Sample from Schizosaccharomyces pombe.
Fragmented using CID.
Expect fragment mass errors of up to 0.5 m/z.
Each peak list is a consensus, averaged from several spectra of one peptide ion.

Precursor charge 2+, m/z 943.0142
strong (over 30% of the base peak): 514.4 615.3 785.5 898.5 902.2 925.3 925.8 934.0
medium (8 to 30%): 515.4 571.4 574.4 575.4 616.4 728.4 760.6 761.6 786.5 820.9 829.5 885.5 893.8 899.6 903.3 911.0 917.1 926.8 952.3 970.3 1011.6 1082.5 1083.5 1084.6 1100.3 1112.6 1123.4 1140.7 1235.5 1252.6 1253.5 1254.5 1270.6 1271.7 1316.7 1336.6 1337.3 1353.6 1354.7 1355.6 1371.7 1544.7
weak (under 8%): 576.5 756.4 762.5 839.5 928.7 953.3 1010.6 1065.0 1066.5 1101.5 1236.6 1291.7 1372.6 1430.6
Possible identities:
1. QVLNNGM[+15.9949]TLLGLTPLER (prob. 0.99)
Molecular formula: C81H141N23O26S
Intensity explained: 60%
Protein's organism: Schizosaccharomyces pombe
Order not fixed by the main ion series: Q1-V2, G6-M7, P14-R17
Peak annotations: y4 514.4, y5 +T 615.3, y6 +L 728.4, y7 +G 785.5, y8 +L 898.5, y9 +L 1011.6, y10 +T 1112.6, y12 +GM[+15.9949] 1316.7, y13 +N 1430.6, y14 +N 1544.7, y15++ +L 829.5, b12 1270.6, b13 +T 1371.7, b7-NH3 756.4, b10-H2O 1082.5, b10-NH3 1083.5, b12-H2O 1252.6, b13-H2O 1353.6, b13-NH3 1354.7, precursor-H2O++ 934.0, y4 isotope 515.4, y5 isotope 616.4, y7 isotope 786.5, y8 isotope 899.6, b10-NH3 isotope 1084.6, b12 isotope 1271.7, b13-NH3 isotope 1355.6, b13 isotope 1372.6